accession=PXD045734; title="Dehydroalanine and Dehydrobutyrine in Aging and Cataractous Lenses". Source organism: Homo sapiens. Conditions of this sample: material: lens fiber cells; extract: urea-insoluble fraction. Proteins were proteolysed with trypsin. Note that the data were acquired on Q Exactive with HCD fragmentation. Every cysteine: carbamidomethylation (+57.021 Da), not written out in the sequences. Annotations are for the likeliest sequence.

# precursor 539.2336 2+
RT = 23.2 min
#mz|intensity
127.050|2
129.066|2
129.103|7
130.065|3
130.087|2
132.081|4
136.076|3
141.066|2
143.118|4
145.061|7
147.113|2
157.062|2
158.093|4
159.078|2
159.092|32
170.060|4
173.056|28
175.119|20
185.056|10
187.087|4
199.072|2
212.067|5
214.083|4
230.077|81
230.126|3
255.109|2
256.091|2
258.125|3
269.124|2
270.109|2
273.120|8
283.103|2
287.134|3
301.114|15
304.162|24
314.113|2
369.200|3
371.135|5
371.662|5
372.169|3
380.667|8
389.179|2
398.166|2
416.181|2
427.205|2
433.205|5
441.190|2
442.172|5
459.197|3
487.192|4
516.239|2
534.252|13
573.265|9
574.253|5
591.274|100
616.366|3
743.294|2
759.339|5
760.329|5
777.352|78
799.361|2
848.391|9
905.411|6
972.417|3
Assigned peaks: 175.119 (y1) | 304.162 (y2) | 433.205 (y3) | 534.252 (y4) | 591.274 (y5) | 777.352 (y6) | 389.179 (y6++) | 848.391 (y7) | 905.411 (y8) | 173.056 (b2) | 230.077 (b3) | 301.114 (b4) | 487.192 (b5) | 158.093 (y1-NH3) | 287.134 (y2-NH3) | 416.181 (y3-NH3) | 516.239 (y4-H2O) | 573.265 (y5-H2O) | 574.253 (y5-NH3) | 759.339 (y6-H2O) | 760.329 (y6-NH3) | 380.667 (y6-NH3++) | 212.067 (b3-H2O) | 283.103 (b4-H2O) | 145.061 (a2) | 273.120 (a4) | 459.197 (a5) | 129.066 (int GA) | 141.066 (int GT-H2O) | 159.078 (int GT) | 258.125 (int AW) | 372.169 (int GGAW) | 159.092 (immonium W)
Hits:
#1 DGGAWGTEQ[+0.9840]R | 0.99
Modifications: deamidation on Q9 | Chemical formula: C44H64N14O18 | Error: +0.3 ppm | Intensity explained: 83% | Cleavages seen: 8 of 9 | Organism: Homo sapiens | Observed mass: 1076.453 Da | Order taken from the database: D1-G2